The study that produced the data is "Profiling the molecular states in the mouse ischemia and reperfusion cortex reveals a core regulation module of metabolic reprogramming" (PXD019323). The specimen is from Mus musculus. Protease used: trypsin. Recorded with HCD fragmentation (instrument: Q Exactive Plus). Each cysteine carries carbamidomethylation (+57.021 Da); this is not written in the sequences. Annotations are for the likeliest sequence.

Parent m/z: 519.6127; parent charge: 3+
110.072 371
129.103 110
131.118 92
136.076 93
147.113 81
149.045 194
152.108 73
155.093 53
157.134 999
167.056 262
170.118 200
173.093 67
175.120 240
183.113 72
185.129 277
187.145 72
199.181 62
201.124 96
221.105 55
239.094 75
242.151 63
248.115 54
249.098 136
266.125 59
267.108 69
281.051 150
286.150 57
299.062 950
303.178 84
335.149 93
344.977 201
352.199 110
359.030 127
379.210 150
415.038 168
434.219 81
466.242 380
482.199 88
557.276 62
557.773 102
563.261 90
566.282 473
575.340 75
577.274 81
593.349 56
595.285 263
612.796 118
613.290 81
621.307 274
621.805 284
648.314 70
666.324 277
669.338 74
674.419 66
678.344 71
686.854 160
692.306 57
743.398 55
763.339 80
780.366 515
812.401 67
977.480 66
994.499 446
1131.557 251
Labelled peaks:
* 175.12 = y1
* 303.18 = y2
* 466.24 = y3
* 595.29 = y4
* 666.32 = y5
* 780.37 = y6
* 994.50 = y7
* 1131.56 = y8
* 566.28 = y8++
* 686.85 = y10++
* 743.40 = y11++
* 185.13 = b2
* 286.15 = y2-NH3
* 577.27 = y4-H2O
* 648.31 = y5-H2O
* 763.34 = y6-NH3
* 977.48 = y7-NH3
* 557.28 = y8-H2O++
* 557.77 = y8-NH3++
* 621.31 = y9-H2O++
* 621.81 = y9-NH3++
* 678.34 = y10-NH3++
* 157.13 = a2
* 242.15 = int LQ
* 266.13 = int QH
* 352.20 = int HK(+86.04)
* 379.21 = int LQH
* 110.07 = immonium H
* 136.08 = immonium Y
Likeliest peptide: ALLQHK(+86.04)NAEYQR
Match confidence: probable, 90%
Alternatives: none found
PTMs: hydroxyisobutyrylation on K6
Molecular formula: C68H109N21O21
Calculated monoisotopic mass: 1555.8107 Da
Matched intensity: 60%
Protein: Rho-associated protein kinase 2 (Rock2, P70336)
Organism: Mus musculus
Neutral mass: 1555.816 Da